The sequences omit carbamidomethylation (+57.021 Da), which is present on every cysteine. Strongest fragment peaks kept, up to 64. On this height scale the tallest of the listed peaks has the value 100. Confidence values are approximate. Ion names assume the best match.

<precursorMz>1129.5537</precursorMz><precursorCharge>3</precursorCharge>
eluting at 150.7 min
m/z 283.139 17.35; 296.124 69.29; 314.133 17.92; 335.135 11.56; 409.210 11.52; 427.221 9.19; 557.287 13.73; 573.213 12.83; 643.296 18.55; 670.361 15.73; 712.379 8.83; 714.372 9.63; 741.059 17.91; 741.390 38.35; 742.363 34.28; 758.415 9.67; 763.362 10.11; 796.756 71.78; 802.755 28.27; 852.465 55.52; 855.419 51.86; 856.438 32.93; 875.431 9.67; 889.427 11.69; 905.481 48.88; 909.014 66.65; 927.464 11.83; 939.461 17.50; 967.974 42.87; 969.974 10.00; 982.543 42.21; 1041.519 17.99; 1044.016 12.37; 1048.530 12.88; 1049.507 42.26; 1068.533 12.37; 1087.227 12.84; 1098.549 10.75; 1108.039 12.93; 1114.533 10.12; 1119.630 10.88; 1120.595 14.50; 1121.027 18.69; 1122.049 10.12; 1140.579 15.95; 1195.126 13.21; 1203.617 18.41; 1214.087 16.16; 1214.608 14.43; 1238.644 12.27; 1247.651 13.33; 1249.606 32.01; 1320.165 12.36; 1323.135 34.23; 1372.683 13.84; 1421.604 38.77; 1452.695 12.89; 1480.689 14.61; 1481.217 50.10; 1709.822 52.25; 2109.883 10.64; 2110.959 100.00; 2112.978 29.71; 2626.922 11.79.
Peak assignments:
ion	m/z
y5	557.287
y6	670.361
y7	856.438
y8	927.464
y9	1041.519
y10	1140.579
y16	1709.822
y16^2+	855.419
y18^2+	939.461
y19^2+	967.974
y20^2+	1049.507
y23^2+	1214.087
y24^2+	1249.606
y25^2+	1323.135
y26^2+	1372.683
y28^2+	1480.689
b3	314.133
b4	427.221
b6	643.296
b7	742.363
b8	889.427
b13	1452.695
b3-H2O	296.124
b4-H2O	409.210
Proposed sequence: DPTISEVFASLEYGPAPEASNAVNAWLTSHGR
How sure: 90%
Mods: none
Elemental formula: C150H224N40O50
Mass error: +5.2 ppm
Cleavages seen: 16 of 31
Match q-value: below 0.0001
Protein match: Aldehyde dehydrogenase domain-containing protein (NEMVEDRAFT_v1g235302, A7SDD6)
Species: Nematostella vectensis
Order taken from the database: D1-T3, S5-E6, S10-E12, P15-A16, P17-A22, T28-R32

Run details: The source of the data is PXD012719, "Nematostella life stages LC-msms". The sample was sourced from Nematostella vectensis. Protease used: trypsin. The peptide ions were fragmented by HCD; the mass spectrometer was Q Exactive.